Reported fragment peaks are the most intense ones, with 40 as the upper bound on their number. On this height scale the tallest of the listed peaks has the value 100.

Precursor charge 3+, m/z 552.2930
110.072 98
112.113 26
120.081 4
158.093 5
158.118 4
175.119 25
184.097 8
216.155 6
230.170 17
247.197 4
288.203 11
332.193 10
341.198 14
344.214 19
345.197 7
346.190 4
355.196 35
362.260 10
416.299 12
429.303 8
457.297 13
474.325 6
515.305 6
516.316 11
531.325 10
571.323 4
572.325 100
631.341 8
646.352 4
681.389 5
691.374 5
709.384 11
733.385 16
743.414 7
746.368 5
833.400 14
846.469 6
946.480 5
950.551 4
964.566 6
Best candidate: [TMT6plex]-NIDHLSDDK[Succinyl]LR (confidence 0.90)
Calculated monoisotopic mass: 1653.8525 Da
Precursor mass error: +2.8 ppm
Share of listed intensity explained: 70%
Bonds covered: 10 of 10
Protein match: Troponin T, fast skeletal muscle (Tnnt3, Q9QZ47)
Location: 201-211
Organism: Mus musculus
Neutral mass: 1653.857 Da
Peptide ends: one end was not made by the enzyme
Order not shown by the fragments: none
Assignments:
- 175.119: y1
- 288.203: y2
- 516.316: y3
- 631.341: y4
- 746.368: y5
- 833.400: y6
- 946.480: y7
- 344.214: b1
- 457.297: b2
- 572.325: b3
- 709.384: b4
- 355.196: b4++
- 158.093: y1-NH3
- 691.374: b4-H2O
- 346.190: b4-H2O++
- 429.303: a2
- 681.389: a4
- 110.072: imm. H
- 230.170: tag ion

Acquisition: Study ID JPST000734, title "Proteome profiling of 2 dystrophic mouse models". The sample was obtained from Mus musculus. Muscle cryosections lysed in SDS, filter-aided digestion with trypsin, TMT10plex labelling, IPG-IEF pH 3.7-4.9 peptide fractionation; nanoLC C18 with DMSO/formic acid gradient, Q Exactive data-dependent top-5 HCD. Sample conditions: strain: C57BL/6 background; material: tibialis anterior muscle; health: mixed: healthy and Duchenne muscular dystrophy models; time: 80 weeks of age; multiplexed genotypes: wild type, mdx, mdx52 (3 mice each); fraction: IEF fraction 27. The peptides come from proteins digested with trypsin. How were the spectra acquired? On Q Exactive, using HCD.